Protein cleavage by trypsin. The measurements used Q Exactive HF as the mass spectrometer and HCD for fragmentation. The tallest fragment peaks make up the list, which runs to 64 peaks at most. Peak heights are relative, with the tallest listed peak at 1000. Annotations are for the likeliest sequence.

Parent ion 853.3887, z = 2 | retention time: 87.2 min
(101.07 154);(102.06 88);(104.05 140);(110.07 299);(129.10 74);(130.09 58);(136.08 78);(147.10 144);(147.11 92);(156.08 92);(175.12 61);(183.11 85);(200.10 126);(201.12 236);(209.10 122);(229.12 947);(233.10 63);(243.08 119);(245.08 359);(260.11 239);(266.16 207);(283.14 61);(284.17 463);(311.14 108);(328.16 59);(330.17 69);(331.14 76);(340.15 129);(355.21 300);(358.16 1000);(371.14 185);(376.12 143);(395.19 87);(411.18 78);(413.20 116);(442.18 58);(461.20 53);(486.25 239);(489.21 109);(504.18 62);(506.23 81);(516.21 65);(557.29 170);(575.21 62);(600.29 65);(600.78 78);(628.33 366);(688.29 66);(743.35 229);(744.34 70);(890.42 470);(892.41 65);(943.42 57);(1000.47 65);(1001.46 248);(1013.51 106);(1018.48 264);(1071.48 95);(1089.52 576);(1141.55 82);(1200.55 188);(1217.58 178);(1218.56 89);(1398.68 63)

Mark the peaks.
y_1 = 147.11 | y_2 = 284.17 | y_3 = 355.21 | y_4 = 486.25 | y_5 = 557.29 | y_6 = 628.33 | y_7 = 743.35 | y_8 = 890.42 | y_9 = 1018.48 | y_10 = 1089.52 | y_11 = 1217.58 | b_2 = 229.12 | b_3 = 358.16 | b_4 = 489.21 | b_6 = 688.29 | y_1-18 = 129.10 | y_1-17 = 130.09 | y_2-18 = 266.16 | y_9-18 = 1000.47 | y_9-17 = 1001.46 | y_11-17 = 1200.55 | y_11-18^2 = 600.29 | y_11-17^2 = 600.78 | b_3-18 = 340.15 | a_2 = 201.12 | a_3 = 330.17 | a_4 = 461.20 | internal QA = 200.10 | internal AH = 209.10 | internal DE = 245.08 | internal MQ = 260.11 | internal QAQ = 328.16 | internal MQA = 331.14 | internal DEM = 376.12 | internal AMAH = 411.18 | internal DEMQ = 504.18 | immonium Q = 101.07 | immonium E = 102.06 | immonium M = 104.05 | immonium H = 110.07

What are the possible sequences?
LDEMQAQFDAAMAHK
Match probability: 99%

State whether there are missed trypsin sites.
Missed sites: 0.

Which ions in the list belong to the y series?
y1, y2, y3, y4, y5, y6, y7, y8, y9, y10 and y11.

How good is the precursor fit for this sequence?
Against the calculated m/z of 853.3873, the error is +1.7 ppm.

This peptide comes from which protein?
Dynein gamma chain, flagellar outer arm (ODA2, Q39575), residues 3302 to 3316; it is shared, with other genes numbering 1.